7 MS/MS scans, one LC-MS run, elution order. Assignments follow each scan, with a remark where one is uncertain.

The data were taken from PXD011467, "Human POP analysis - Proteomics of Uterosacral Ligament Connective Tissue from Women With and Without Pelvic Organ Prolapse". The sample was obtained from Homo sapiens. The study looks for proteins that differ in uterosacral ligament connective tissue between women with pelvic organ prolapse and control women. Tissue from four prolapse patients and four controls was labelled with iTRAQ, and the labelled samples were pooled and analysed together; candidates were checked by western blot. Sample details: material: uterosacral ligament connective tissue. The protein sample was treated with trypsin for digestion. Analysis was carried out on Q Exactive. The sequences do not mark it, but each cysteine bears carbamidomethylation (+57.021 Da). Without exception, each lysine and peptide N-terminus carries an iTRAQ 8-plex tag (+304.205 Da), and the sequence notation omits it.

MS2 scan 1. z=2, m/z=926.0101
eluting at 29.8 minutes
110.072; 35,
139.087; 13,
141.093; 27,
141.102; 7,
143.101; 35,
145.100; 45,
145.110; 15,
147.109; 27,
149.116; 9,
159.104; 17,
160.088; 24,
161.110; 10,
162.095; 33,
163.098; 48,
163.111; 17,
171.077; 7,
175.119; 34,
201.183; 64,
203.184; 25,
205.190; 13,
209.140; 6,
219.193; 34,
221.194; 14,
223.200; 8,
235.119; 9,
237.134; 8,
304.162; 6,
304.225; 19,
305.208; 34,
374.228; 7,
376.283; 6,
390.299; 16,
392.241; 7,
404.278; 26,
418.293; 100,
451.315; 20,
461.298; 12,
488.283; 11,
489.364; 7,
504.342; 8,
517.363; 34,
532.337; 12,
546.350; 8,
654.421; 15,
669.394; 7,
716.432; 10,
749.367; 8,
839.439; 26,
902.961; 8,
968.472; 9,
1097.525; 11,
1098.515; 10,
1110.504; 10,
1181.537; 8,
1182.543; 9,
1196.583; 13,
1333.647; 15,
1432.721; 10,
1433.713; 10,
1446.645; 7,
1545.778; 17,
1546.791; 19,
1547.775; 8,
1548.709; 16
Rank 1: LVHVEEPHTETVR via the M+1 peak (prob. 0.99)
PTMs: only the fixed ones
Intensity explained: 29%
Bond coverage: 7 of 12
Ion assignments:
110.072; 35 H immonium,
139.087; 13 n/a,
141.093; 27 n/a,
141.102; 7 n/a,
143.101; 35 n/a,
145.100; 45 n/a,
145.110; 15 n/a,
147.109; 27 n/a,
149.116; 9 n/a,
159.104; 17 n/a,
160.088; 24 n/a,
161.110; 10 n/a,
162.095; 33 n/a,
163.098; 48 n/a,
163.111; 17 n/a,
171.077; 7 n/a,
175.119; 34 y1,
201.183; 64 n/a,
203.184; 25 n/a,
205.190; 13 n/a,
209.140; 6 n/a,
219.193; 34 n/a,
221.194; 14 n/a,
223.200; 8 n/a,
235.119; 9 n/a,
237.134; 8 n/a,
304.162; 6 n/a,
304.225; 19 n/a,
305.208; 34 n/a,
374.228; 7 n/a,
376.283; 6 n/a,
390.299; 16 a1,
392.241; 7 n/a,
404.278; 26 n/a,
418.293; 100 b1,
451.315; 20 n/a,
461.298; 12 n/a,
488.283; 11 n/a,
489.364; 7 a2,
504.342; 8 n/a,
517.363; 34 b2,
532.337; 12 n/a,
546.350; 8 n/a,
654.421; 15 b3,
669.394; 7 n/a,
716.432; 10 n/a,
749.367; 8 n/a,
839.439; 26 y7,
902.961; 8 n/a,
968.472; 9 y8,
1097.525; 11 y9,
1098.515; 10 n/a,
1110.504; 10 n/a,
1181.537; 8 n/a,
1182.543; 9 n/a,
1196.583; 13 y10,
1333.647; 15 y11,
1432.721; 10 y12,
1433.713; 10 y12 iso1,
1446.645; 7 n/a,
1545.778; 17 n/a,
1546.791; 19 n/a,
1547.775; 8 n/a,
1548.709; 16 n/a

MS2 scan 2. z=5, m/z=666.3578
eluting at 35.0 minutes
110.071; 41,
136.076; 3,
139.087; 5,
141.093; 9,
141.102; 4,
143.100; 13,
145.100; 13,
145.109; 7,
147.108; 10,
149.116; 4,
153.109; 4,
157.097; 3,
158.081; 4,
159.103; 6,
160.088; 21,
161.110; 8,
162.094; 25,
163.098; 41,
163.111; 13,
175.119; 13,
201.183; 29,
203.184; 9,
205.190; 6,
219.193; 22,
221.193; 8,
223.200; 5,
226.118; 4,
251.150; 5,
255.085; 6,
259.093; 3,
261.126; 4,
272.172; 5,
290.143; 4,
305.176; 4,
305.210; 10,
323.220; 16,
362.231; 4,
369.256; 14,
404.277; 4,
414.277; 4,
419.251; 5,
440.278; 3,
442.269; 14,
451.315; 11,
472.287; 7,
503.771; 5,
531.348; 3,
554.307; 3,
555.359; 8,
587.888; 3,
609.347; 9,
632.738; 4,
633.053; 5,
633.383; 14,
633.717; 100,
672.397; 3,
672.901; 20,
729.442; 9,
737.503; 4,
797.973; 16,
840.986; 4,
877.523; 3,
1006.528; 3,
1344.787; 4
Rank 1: KPQVLPHSHVEEDTDPNSVHSIPR via the M+1 peak (prob. 0.70); or something unlisted (prob. 0.30)
Ion assignments:
110.071; 41 H immonium,
136.076; 3 n/a,
139.087; 5 n/a,
141.093; 9 n/a,
141.102; 4 n/a,
143.100; 13 n/a,
145.100; 13 n/a,
145.109; 7 n/a,
147.108; 10 n/a,
149.116; 4 n/a,
153.109; 4 n/a,
157.097; 3 n/a,
158.081; 4 n/a,
159.103; 6 n/a,
160.088; 21 n/a,
161.110; 8 n/a,
162.094; 25 n/a,
163.098; 41 n/a,
163.111; 13 n/a,
175.119; 13 y1,
201.183; 29 n/a,
203.184; 9 n/a,
205.190; 6 n/a,
219.193; 22 n/a,
221.193; 8 n/a,
223.200; 5 n/a,
226.118; 4 n/a,
251.150; 5 n/a,
255.085; 6 n/a,
259.093; 3 n/a,
261.126; 4 n/a,
272.172; 5 y2,
290.143; 4 n/a,
305.176; 4 y5(2+),
305.210; 10 tag ion,
323.220; 16 n/a,
362.231; 4 n/a,
369.256; 14 b1(2+),
404.277; 4 n/a,
414.277; 4 n/a,
419.251; 5 n/a,
440.278; 3 n/a,
442.269; 14 n/a,
451.315; 11 n/a,
472.287; 7 y4,
503.771; 5 y9(2+),
531.348; 3 b4(2+),
554.307; 3 n/a,
555.359; 8 n/a,
587.888; 3 b5(2+),
609.347; 9 y5,
632.738; 4 n/a,
633.053; 5 n/a,
633.383; 14 n/a,
633.717; 100 n/a,
672.397; 3 n/a,
672.901; 20 n/a,
729.442; 9 n/a,
737.503; 4 b1,
797.973; 16 n/a,
840.986; 4 n/a,
877.523; 3 n/a,
1006.528; 3 y9,
1344.787; 4 n/a

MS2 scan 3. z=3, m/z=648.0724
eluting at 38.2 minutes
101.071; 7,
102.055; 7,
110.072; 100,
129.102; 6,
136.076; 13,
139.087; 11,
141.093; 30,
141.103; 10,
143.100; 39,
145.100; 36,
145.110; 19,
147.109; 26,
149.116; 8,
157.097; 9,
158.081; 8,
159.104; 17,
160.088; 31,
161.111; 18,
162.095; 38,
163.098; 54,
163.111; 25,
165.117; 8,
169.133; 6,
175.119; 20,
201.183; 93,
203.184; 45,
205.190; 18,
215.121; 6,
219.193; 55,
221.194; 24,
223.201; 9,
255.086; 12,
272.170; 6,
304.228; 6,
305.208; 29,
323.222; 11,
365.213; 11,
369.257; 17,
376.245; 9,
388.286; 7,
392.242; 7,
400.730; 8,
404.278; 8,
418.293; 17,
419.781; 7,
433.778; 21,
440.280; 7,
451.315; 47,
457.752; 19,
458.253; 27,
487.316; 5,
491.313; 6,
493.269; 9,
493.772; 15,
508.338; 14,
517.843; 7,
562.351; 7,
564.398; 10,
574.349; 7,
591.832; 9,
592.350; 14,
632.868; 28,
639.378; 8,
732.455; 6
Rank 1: KEPVSDILK via the M+1 peak (prob. 0.75); or something unlisted (prob. 0.25)
Ion assignments:
101.071; 7 n/a,
102.055; 7 E immonium,
110.072; 100 n/a,
129.102; 6 n/a,
136.076; 13 n/a,
139.087; 11 n/a,
141.093; 30 n/a,
141.103; 10 n/a,
143.100; 39 n/a,
145.100; 36 n/a,
145.110; 19 n/a,
147.109; 26 n/a,
149.116; 8 n/a,
157.097; 9 n/a,
158.081; 8 n/a,
159.104; 17 n/a,
160.088; 31 n/a,
161.111; 18 n/a,
162.095; 38 n/a,
163.098; 54 n/a,
163.111; 25 n/a,
165.117; 8 n/a,
169.133; 6 n/a,
175.119; 20 n/a,
201.183; 93 n/a,
203.184; 45 n/a,
205.190; 18 n/a,
215.121; 6 n/a,
219.193; 55 n/a,
221.194; 24 n/a,
223.201; 9 n/a,
255.086; 12 n/a,
272.170; 6 n/a,
304.228; 6 n/a,
305.208; 29 tag ion,
323.222; 11 n/a,
365.213; 11 n/a,
369.257; 17 b1(2+),
376.245; 9 n/a,
388.286; 7 n/a,
392.242; 7 n/a,
400.730; 8 n/a,
404.278; 8 n/a,
418.293; 17 n/a,
419.781; 7 n/a,
433.778; 21 b2(2+),
440.280; 7 n/a,
451.315; 47 y1,
457.752; 19 n/a,
458.253; 27 n/a,
487.316; 5 n/a,
491.313; 6 n/a,
493.269; 9 n/a,
493.772; 15 n/a,
508.338; 14 n/a,
517.843; 7 n/a,
562.351; 7 n/a,
564.398; 10 y2,
574.349; 7 n/a,
591.832; 9 n/a,
592.350; 14 n/a,
632.868; 28 b6(2+),
639.378; 8 n/a,
732.455; 6 n/a

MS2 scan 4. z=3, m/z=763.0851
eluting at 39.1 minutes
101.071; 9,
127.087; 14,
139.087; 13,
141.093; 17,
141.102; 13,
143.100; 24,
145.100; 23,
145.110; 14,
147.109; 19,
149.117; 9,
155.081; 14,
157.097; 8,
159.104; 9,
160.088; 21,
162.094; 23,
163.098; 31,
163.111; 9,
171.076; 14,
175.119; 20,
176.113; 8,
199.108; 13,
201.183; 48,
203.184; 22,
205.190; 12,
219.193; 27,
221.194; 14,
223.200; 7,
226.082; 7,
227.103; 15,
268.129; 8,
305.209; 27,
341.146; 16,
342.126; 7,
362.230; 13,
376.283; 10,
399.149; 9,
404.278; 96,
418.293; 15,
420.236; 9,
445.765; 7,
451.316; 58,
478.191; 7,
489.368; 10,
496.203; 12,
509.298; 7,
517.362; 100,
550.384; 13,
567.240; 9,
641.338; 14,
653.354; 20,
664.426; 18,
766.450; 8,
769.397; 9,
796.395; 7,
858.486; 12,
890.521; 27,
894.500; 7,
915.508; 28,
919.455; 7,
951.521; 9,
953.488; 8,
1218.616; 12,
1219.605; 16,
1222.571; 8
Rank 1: VIPEDGPAAQNPENVK via the M+1 peak (prob. 0.50); or VIPEDGPAAQN(+0.98)PENVK (prob. 0.35); or VIPEDGPAAQ(+0.98)NPENVK (prob. 0.10)
Ion assignments (top candidate):
101.071; 9 Q immonium,
127.087; 14 n/a,
139.087; 13 n/a,
141.093; 17 n/a,
141.102; 13 n/a,
143.100; 24 n/a,
145.100; 23 n/a,
145.110; 14 n/a,
147.109; 19 n/a,
149.117; 9 n/a,
155.081; 14 n/a,
157.097; 8 n/a,
159.104; 9 n/a,
160.088; 21 n/a,
162.094; 23 n/a,
163.098; 31 n/a,
163.111; 9 n/a,
171.076; 14 n/a,
175.119; 20 n/a,
176.113; 8 n/a,
199.108; 13 n/a,
201.183; 48 n/a,
203.184; 22 n/a,
205.190; 12 n/a,
219.193; 27 n/a,
221.194; 14 n/a,
223.200; 7 n/a,
226.082; 7 n/a,
227.103; 15 n/a,
268.129; 8 n/a,
305.209; 27 tag ion,
341.146; 16 NPE internal,
342.126; 7 PED internal,
362.230; 13 n/a,
376.283; 10 a1,
399.149; 9 PEDG internal,
404.278; 96 b1,
418.293; 15 n/a,
420.236; 9 n/a,
445.765; 7 y5(2+),
451.316; 58 y1,
478.191; 7 n/a,
489.368; 10 a2,
496.203; 12 PEDGP internal,
509.298; 7 n/a,
517.362; 100 b2,
550.384; 13 y2,
567.240; 9 PEDGPA internal,
641.338; 14 n/a,
653.354; 20 n/a,
664.426; 18 y3,
766.450; 8 n/a,
769.397; 9 n/a,
796.395; 7 n/a,
858.486; 12 b5,
890.521; 27 y5,
894.500; 7 n/a,
915.508; 28 b6,
919.455; 7 n/a,
951.521; 9 n/a,
953.488; 8 n/a,
1218.616; 12 n/a,
1219.605; 16 n/a,
1222.571; 8 n/a

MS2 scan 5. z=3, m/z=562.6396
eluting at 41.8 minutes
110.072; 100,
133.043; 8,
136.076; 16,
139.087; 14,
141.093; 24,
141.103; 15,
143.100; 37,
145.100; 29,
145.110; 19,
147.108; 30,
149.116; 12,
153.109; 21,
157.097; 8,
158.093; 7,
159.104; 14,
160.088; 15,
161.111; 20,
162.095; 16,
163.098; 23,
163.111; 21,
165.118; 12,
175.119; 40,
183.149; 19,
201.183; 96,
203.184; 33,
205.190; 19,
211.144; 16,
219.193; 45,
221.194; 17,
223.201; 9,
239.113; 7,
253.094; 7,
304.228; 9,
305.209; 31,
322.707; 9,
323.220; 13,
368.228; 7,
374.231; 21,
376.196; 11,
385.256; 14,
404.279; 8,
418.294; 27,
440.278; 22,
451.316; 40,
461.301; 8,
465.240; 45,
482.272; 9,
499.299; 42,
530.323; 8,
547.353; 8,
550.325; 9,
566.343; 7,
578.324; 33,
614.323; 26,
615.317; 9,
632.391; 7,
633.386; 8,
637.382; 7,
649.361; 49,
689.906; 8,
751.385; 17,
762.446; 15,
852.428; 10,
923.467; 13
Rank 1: CLALATHDNPLR via the M+1 peak (prob. 0.99)
PTMs: only the fixed ones
Intensity explained: 37%
Bond coverage: 10 of 11
Ion assignments:
110.072; 100 H immonium,
133.043; 8 C(cam) immonium,
136.076; 16 n/a,
139.087; 14 n/a,
141.093; 24 n/a,
141.103; 15 n/a,
143.100; 37 n/a,
145.100; 29 n/a,
145.110; 19 n/a,
147.108; 30 n/a,
149.116; 12 n/a,
153.109; 21 n/a,
157.097; 8 n/a,
158.093; 7 y1-NH3,
159.104; 14 n/a,
160.088; 15 n/a,
161.111; 20 n/a,
162.095; 16 n/a,
163.098; 23 n/a,
163.111; 21 n/a,
165.118; 12 n/a,
175.119; 40 y1,
183.149; 19 n/a,
201.183; 96 n/a,
203.184; 33 n/a,
205.190; 19 n/a,
211.144; 16 n/a,
219.193; 45 n/a,
221.194; 17 n/a,
223.201; 9 n/a,
239.113; 7 n/a,
253.094; 7 n/a,
304.228; 9 n/a,
305.209; 31 tag ion,
322.707; 9 n/a,
323.220; 13 n/a,
368.228; 7 y3-NH3,
374.231; 21 n/a,
376.196; 11 y6(2+),
385.256; 14 y3,
404.279; 8 n/a,
418.294; 27 n/a,
440.278; 22 n/a,
451.316; 40 n/a,
461.301; 8 n/a,
465.240; 45 b1,
482.272; 9 y4-NH3,
499.299; 42 y4,
530.323; 8 n/a,
547.353; 8 n/a,
550.325; 9 a2,
566.343; 7 n/a,
578.324; 33 b2,
614.323; 26 y5,
615.317; 9 n/a,
632.391; 7 n/a,
633.386; 8 n/a,
637.382; 7 n/a,
649.361; 49 b3,
689.906; 8 n/a,
751.385; 17 y6,
762.446; 15 b4,
852.428; 10 y7,
923.467; 13 y8

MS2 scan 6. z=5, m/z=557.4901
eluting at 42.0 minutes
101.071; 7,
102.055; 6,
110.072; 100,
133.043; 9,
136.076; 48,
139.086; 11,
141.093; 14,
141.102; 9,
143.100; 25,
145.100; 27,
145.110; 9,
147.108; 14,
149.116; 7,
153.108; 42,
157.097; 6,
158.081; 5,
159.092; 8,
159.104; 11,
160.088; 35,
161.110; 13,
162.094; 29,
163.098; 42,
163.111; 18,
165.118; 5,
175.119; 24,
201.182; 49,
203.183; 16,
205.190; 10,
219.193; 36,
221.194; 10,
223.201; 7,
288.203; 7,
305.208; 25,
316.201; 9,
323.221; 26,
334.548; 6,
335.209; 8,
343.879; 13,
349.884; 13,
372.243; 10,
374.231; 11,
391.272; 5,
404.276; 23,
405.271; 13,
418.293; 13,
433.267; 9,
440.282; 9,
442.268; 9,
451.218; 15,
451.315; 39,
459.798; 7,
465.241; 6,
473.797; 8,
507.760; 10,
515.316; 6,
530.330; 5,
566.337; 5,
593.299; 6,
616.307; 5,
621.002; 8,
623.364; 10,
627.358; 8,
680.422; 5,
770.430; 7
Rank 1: unknown

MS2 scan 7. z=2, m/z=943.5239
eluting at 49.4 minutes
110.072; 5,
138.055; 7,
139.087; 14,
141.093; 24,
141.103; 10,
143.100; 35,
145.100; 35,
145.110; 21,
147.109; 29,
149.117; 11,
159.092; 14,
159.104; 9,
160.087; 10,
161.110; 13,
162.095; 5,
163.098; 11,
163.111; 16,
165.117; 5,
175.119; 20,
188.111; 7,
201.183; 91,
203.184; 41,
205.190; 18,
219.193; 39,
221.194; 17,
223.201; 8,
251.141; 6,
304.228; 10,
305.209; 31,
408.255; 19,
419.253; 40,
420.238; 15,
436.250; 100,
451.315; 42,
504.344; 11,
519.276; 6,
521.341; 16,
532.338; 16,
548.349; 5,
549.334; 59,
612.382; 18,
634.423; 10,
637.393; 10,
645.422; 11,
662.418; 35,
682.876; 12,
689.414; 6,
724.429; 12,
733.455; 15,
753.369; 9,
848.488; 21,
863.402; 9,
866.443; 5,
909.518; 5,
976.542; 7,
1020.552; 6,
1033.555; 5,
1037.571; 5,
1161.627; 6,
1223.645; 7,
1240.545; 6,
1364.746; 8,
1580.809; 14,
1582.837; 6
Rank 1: MLLADQGQSWK via the M+1 peak (prob. 0.99)
PTMs: only the fixed ones
Intensity explained: 35%
Bond coverage: 10 of 10
Ion assignments:
110.072; 5 n/a,
138.055; 7 n/a,
139.087; 14 n/a,
141.093; 24 n/a,
141.103; 10 n/a,
143.100; 35 n/a,
145.100; 35 n/a,
145.110; 21 n/a,
147.109; 29 n/a,
149.117; 11 n/a,
159.092; 14 W immonium,
159.104; 9 n/a,
160.087; 10 n/a,
161.110; 13 n/a,
162.095; 5 n/a,
163.098; 11 n/a,
163.111; 16 n/a,
165.117; 5 n/a,
175.119; 20 n/a,
188.111; 7 n/a,
201.183; 91 n/a,
203.184; 41 n/a,
205.190; 18 n/a,
219.193; 39 n/a,
221.194; 17 n/a,
223.201; 8 n/a,
251.141; 6 n/a,
304.228; 10 n/a,
305.209; 31 n/a,
408.255; 19 a1,
419.253; 40 n/a,
420.238; 15 n/a,
436.250; 100 b1,
451.315; 42 y1,
504.344; 11 n/a,
519.276; 6 n/a,
521.341; 16 a2,
532.338; 16 n/a,
548.349; 5 n/a,
549.334; 59 b2,
612.382; 18 n/a,
634.423; 10 a3,
637.393; 10 y2,
645.422; 11 n/a,
662.418; 35 b3,
682.876; 12 n/a,
689.414; 6 n/a,
724.429; 12 y3,
733.455; 15 b4,
753.369; 9 n/a,
848.488; 21 b5,
863.402; 9 n/a,
866.443; 5 n/a,
909.518; 5 y5,
976.542; 7 b6,
1020.552; 6 y6-NH3,
1033.555; 5 b7,
1037.571; 5 y6,
1161.627; 6 b8,
1223.645; 7 y8,
1240.545; 6 n/a,
1364.746; 8 n/a,
1580.809; 14 n/a,
1582.837; 6 n/a